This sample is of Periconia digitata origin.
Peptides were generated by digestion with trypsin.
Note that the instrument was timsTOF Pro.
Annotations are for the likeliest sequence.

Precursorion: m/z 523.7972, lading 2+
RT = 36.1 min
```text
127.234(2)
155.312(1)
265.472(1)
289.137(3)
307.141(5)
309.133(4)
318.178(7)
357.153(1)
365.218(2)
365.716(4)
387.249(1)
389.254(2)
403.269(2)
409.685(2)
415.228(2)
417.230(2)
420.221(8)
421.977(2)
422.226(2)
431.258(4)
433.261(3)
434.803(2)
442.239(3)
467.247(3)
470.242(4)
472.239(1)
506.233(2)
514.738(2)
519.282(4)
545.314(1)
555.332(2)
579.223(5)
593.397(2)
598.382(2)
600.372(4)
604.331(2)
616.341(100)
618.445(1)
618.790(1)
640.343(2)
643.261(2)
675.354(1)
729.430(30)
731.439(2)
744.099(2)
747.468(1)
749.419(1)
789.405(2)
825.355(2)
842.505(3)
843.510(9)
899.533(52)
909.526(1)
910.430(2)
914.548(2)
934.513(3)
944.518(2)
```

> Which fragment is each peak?
307.141 -> y2 | 420.221 -> y3 | 519.282 -> y4 | 616.341 -> y5 | 729.430 -> y6 | 365.218 -> y6^2 | 842.505 -> y7 | 899.533 -> y8 | 318.178 -> b3 | 431.258 -> b4 | 403.269 -> a4 | 470.242 -> int PVLC(cam)

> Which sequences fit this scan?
{"FGLLPVLC(cam)K": "99%"}

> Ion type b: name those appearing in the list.
b3 and b4.

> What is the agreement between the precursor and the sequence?
Compared with the calculated m/z (523.8070), the error amounts to -18.7 ppm.